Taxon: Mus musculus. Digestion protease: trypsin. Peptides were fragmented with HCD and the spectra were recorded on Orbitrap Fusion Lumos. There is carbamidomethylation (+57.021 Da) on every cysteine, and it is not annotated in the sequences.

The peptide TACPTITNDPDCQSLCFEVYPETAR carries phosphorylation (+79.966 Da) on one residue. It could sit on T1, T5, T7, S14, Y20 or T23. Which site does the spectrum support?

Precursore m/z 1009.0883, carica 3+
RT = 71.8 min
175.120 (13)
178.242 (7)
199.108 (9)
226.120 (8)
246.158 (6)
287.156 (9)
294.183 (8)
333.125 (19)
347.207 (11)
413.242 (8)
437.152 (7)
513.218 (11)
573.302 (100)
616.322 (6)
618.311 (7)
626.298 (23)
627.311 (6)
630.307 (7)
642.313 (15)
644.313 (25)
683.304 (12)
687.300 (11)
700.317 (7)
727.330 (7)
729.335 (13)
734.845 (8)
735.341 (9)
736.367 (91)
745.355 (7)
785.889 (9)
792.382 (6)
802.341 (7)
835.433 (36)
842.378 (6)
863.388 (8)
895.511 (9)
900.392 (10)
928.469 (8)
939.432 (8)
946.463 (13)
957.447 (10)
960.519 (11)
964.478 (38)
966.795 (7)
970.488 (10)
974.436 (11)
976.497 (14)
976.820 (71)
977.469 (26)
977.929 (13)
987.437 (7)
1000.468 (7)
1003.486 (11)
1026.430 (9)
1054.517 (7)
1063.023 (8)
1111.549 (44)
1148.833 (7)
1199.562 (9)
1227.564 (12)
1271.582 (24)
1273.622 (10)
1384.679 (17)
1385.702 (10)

Result: site S14, TACPTITNDPDCQS[+79.9663]LCFEVYPETAR. The evidence from y6 at 736.367, y8 at 964.478 and y9 at 1111.549 fits S14 and not Y20. Supporting ion data: b7 at 745.355, b9 at 974.436 and y16^2+ at 1026.430. Fit: S14, not T7. Putting the modification on S14 matches b6 at 644.313, b9 at 974.436 and y16^2+ at 1026.430; putting it on T5 does not.

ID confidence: very high, 99%
Assignments: [(573.302, "y5"), (736.367, "y6"), (1111.549, "y9"), (964.478, "y8"), (835.433, "y7"), (644.313, "b6"), (1271.582, "y10"), (626.298, "b6-H2O"), (333.125, "b3"), (1384.679, "y11"), (642.313, "internal PTITND"), (946.463, "y8-H2O"), (175.120, "y1"), (347.207, "y3"), (974.436, "b9"), (513.218, "b5-H2O"), (1026.430, "y16^2+"), (287.156, "y5^2+"), (199.108, "internal PT"), (413.242, "internal PTIT"), (437.152, "internal CFE"), (745.355, "b7"), (842.378, "b8-NH3"), (246.158, "y2")]